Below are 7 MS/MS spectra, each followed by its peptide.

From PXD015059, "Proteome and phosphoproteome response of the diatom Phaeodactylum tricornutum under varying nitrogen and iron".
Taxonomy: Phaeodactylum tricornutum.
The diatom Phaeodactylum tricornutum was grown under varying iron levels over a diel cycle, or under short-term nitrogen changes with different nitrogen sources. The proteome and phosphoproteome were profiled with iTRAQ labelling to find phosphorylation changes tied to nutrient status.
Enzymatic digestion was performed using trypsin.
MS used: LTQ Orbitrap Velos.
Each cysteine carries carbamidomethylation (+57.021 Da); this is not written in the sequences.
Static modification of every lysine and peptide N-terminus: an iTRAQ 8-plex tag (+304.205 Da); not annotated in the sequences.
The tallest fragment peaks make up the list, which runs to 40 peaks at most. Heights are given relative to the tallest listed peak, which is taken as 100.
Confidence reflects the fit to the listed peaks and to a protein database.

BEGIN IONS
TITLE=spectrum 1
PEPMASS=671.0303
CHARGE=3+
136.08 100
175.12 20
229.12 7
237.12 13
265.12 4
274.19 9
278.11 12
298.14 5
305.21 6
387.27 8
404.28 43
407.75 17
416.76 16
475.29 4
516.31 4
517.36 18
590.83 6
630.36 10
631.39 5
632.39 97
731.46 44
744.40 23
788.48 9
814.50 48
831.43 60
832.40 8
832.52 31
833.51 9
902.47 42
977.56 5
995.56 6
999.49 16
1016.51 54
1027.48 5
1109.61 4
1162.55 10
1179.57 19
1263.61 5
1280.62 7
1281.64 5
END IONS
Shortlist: {"VLDVTYNASNNELVR": 0.99}
Ion assignments: 175.12 is y1, 274.19 is y2, 387.27 is y3, 516.31 is y4, 630.36 is y5, 744.40 is y6, 831.43 is y7, 902.47 is y8, 1016.51 is y9, 1179.57 is y10, 1280.62 is y11, 404.28 is b1, 517.36 is b2, 632.39 is b3, 731.46 is b4, 832.52 is b5, 995.56 is b6, 1109.61 is b7, 999.49 is y9-NH3, 1162.55 is y10-NH3, 1263.61 is y11-NH3, 814.50 is b5-H2O, 977.56 is b6-H2O, 229.12 is LD internal, 237.12 is TY-CO internal, 265.12 is TY internal, 278.11 is YN internal, 136.08 is Imm-Y

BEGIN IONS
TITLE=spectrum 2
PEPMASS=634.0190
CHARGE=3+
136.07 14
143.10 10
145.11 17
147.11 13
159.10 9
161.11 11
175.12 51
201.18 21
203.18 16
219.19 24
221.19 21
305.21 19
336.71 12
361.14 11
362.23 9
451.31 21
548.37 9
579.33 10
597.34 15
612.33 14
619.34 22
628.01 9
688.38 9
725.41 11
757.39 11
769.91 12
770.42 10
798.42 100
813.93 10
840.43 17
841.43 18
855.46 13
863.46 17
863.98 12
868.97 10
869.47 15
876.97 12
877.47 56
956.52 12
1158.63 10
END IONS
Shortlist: {"GYSLTTTAEREIVR": 0.99}
Ion assignments: 175.12 is y1, 336.71 is y5++, 688.38 is y12++, 769.91 is y13++, 362.23 is b1, 612.33 is b3, 725.41 is b4, 757.39 is b11++, 813.93 is b12++, 863.46 is b13++, 855.46 is y7-NH3, 956.52 is y8-NH3, 1158.63 is y10-NH3, 579.33 is y10-H2O++, 628.01 is parent-H2O+++, 136.07 is Imm-Y, 305.21 is intact tag

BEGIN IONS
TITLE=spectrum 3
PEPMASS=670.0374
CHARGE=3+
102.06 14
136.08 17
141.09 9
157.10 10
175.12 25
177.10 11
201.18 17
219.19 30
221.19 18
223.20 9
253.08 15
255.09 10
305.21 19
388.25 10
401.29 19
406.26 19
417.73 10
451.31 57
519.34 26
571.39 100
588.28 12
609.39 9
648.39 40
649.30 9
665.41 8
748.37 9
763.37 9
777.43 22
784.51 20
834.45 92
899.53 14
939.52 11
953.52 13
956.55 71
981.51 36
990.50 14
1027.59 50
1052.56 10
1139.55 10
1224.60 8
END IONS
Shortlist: {"TLEEGFAGDNVGILLR": 0.99}
Ion assignments: 175.12 is y1, 401.29 is y3, 571.39 is y5, 784.51 is y7, 899.53 is y8, 956.55 is y9, 1027.59 is y10, 406.26 is b1, 519.34 is b2, 648.39 is b3, 777.43 is b4, 834.45 is b5, 981.51 is b6, 1052.56 is b7, 1224.60 is b9, 939.52 is y9-NH3, 953.52 is a6, 157.10 is VG internal, 102.06 is Imm-E

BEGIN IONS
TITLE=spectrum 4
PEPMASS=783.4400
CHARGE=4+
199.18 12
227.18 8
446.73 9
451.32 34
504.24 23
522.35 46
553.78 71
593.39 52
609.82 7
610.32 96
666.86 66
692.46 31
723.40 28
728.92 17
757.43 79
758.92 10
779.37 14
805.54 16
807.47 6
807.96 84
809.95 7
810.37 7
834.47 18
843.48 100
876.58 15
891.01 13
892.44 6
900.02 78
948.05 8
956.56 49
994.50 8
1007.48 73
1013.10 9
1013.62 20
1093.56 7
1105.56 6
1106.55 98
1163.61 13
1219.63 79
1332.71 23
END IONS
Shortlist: {"ETEDLDVIIIATGSEVQHALVAAK": 0.99}
Ion assignments: 451.32 is y1, 522.35 is y2, 593.39 is y3, 692.46 is y4, 805.54 is y5, 876.58 is y6, 728.92 is y11++, 757.43 is y12++, 807.96 is y13++, 843.48 is y14++, 900.02 is y15++, 956.56 is y16++, 1013.10 is y17++, 779.37 is b4, 892.44 is b5, 1007.48 is b6, 1106.55 is b7, 1219.63 is b8, 1332.71 is b9, 1163.61 is b19++, 834.47 is y14-H2O++, 891.01 is y15-H2O++, 948.05 is y16-NH3++, 199.18 is II-CO internal, 227.18 is II internal

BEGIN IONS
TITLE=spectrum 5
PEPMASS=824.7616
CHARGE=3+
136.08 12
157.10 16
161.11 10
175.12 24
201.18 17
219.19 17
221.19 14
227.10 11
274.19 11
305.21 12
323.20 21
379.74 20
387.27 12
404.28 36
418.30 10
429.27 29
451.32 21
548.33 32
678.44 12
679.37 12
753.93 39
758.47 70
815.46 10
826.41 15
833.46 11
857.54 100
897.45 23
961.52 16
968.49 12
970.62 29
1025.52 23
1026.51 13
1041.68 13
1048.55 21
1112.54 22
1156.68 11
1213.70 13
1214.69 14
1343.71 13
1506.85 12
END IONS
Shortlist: {"VSGPLVIADGM[Oxidation]SGAAM[Oxidation]YELVR": 0.99}
Ion assignments: 175.12 is y1, 274.19 is y2, 387.27 is y3, 679.37 is y5, 826.41 is y6, 897.45 is y7, 968.49 is y8, 1025.52 is y9, 1112.54 is y10, 404.28 is b1, 548.33 is b3, 758.47 is b5, 857.54 is b6, 970.62 is b7, 1156.68 is b9, 1213.70 is b10, 136.08 is Imm-Y, 305.21 is intact tag

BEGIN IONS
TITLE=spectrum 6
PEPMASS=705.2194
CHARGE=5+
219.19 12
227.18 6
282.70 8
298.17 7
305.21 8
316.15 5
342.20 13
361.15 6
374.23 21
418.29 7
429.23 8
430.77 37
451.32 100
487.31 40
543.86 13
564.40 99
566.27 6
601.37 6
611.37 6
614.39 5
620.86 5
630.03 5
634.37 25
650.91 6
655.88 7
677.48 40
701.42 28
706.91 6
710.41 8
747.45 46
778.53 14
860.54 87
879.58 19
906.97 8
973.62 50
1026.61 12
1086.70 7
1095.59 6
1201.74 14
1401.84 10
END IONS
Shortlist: {"LSELLLLDVTPLSLGLETAGGVM[Oxidation]TTLIK": 0.99}
Ion assignments: 451.32 is y1, 564.40 is y2, 282.70 is y2++, 677.48 is y3, 778.53 is y4, 879.58 is y5, 1026.61 is y6, 655.88 is y10++, 418.29 is b1, 634.37 is b3, 747.45 is b4, 860.54 is b5, 973.62 is b6, 1086.70 is b7, 1201.74 is b8, 1401.84 is b10, 487.31 is b2-H2O, 227.18 is LL internal, 298.17 is VTP internal, 316.15 is DVT internal, 342.20 is LLD internal, 361.15 is GGVM[Oxidation] internal, 429.23 is LDVT internal, 305.21 is intact tag

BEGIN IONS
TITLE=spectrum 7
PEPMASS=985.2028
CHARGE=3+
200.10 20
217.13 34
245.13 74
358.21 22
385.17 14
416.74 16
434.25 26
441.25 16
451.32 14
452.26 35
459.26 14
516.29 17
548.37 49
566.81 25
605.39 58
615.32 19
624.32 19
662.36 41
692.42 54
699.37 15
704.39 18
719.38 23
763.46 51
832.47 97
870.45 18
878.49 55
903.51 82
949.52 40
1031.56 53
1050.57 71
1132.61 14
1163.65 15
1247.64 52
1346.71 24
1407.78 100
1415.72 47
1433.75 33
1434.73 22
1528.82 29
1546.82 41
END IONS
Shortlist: {"ELDGLAQTDVSLPFITADASGPK": 0.99}
Ion assignments: 451.32 is y1, 548.37 is y2, 605.39 is y3, 692.42 is y4, 763.46 is y5, 878.49 is y6, 949.52 is y7, 1050.57 is y8, 1163.65 is y9, 1407.78 is y11, 704.39 is y11++, 434.25 is b1, 662.36 is b3, 719.38 is b4, 832.47 is b5, 903.51 is b6, 1031.56 is b7, 1132.61 is b8, 1247.64 is b9, 1346.71 is b10, 1546.82 is b12, 1415.72 is b11-H2O, 1528.82 is b12-H2O, 200.10 is AQ internal, 217.13 is PF-CO internal, 245.13 is PF internal, 358.21 is LPF internal